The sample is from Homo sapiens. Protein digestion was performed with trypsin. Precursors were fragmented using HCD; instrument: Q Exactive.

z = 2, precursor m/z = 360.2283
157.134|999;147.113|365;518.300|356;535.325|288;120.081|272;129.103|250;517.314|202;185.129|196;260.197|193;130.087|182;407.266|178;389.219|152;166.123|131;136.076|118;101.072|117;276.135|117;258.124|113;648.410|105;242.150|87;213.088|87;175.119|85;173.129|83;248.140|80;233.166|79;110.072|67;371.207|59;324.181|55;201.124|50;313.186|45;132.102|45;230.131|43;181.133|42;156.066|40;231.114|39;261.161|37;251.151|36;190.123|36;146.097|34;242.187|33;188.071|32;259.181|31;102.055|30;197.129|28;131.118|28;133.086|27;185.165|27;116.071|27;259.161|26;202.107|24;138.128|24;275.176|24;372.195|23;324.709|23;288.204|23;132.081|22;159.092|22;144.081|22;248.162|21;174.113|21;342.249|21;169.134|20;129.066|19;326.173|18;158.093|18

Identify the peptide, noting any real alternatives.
{"AIGAFLK": "firm"}

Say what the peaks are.
y(1) +K	147.113
y(2) +L	260.197
y(3) +F	407.266
y(5) +GA	535.325
y(6) +I	648.410
y(6)++	324.709
b(2) +AI	185.129
b(3) +G	242.150
b(4) +A	313.186
y(1)-H2O	129.103
y(1)-NH3	130.087
y(2)-H2O	242.187
y(5)-NH3	518.300
a(2)	157.134
internal GA-CO	101.072
internal GA	129.066
internal FL-CO	233.166
internal FL	261.161
internal GAF	276.135
internal IGAF	389.219
imm. F	120.081

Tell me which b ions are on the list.
b2, b3 and b4.

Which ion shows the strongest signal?
It is a(2) at m/z 157.134: the first 2 residues (AI), charge 1+, minus CO.

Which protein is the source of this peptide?
4'-phosphopantetheine phosphatase (PANK4, Q9NVE7), residues 361 to 367.

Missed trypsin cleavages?
Zero missed sites.